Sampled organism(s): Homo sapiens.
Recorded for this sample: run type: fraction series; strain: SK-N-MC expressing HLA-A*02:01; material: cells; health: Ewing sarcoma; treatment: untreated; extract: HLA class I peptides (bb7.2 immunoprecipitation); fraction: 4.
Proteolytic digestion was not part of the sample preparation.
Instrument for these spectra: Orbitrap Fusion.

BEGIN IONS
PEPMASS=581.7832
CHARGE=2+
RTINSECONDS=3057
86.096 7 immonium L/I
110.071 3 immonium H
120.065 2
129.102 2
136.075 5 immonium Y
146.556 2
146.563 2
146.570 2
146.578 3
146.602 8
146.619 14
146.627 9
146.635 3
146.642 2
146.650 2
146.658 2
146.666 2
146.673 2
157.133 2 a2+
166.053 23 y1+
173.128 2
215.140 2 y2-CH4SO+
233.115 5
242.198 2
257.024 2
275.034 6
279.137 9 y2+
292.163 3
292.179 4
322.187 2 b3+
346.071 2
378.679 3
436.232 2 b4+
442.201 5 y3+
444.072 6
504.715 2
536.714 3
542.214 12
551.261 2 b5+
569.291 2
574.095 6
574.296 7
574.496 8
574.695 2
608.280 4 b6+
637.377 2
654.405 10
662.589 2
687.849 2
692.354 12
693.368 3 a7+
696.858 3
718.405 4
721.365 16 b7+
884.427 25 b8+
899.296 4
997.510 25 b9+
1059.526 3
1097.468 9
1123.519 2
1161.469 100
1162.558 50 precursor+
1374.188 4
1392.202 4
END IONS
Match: ALHNDGIYIM(ox) - 99%
Modified residues: oxidation on M10
Chemical formula: C51H79N13O16S
Calculated monoisotopic mass: 1161.5488 Da
Mass error: +2.6 ppm
Explained intensity: 39%
Backbone bonds with an ion: 7 of 9
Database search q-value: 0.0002
Neutral mass: 1161.552 Da
Residues whose order the peaks leave open: A1-H3